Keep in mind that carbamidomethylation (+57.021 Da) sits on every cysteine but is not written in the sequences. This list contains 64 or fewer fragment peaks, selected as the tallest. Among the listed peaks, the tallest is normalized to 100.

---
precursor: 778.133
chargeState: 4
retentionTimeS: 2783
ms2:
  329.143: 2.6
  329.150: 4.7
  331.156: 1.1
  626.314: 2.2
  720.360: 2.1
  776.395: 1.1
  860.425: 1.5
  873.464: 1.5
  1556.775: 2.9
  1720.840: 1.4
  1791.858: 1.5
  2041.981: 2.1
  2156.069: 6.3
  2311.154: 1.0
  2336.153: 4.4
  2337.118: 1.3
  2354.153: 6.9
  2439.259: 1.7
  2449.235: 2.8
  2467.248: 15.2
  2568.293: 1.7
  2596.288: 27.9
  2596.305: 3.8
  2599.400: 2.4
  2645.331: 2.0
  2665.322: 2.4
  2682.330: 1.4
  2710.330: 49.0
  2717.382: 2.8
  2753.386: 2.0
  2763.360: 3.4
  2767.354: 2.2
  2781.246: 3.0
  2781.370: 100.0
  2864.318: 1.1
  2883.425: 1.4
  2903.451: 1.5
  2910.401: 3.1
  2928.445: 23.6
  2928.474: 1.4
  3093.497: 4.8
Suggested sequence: IMRSTSEIAM[Oxidation]DRLAEAHNLPTIENAFY
Confidence: 55%
Next best: IM[Oxidation]RSTSEIAMDRLAEAHNLPTIENAFY [35%]
Fragment ions for the leading candidate: y2 +FY 329.15 | b15 1720.84 | b19 2156.07 | b21 +PT 2354.15 | b22 +I 2467.25 | b23 +E 2596.29 | b24 +N 2710.33 | b25 +A 2781.37 | b26 +F 2928.45 | b21-H2O 2336.15 | b21-NH3 2337.12 | b22-H2O 2449.24 | b25-CH4SO 2717.38 | b25-H2O 2763.36 | a22 2439.26 | a23 2568.29 | a24 2682.33 | a25 2753.39 | int. PTIENA 626.31

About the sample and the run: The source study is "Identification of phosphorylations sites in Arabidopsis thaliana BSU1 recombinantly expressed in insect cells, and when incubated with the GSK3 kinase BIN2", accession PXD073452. Organism(s): Arabidopsis thaliana. The study maps in vitro phosphorylation sites of the Arabidopsis phosphatase BSU1 (Kelch domain, phosphatase domain and full-length protein) expressed in baculovirus-infected insect cells. The proteins were analysed alone (control) or after incubation with the GSK3 kinase BIN2 expressed in E. coli, with ATP and MgCl2. Digest: chymotrypsin.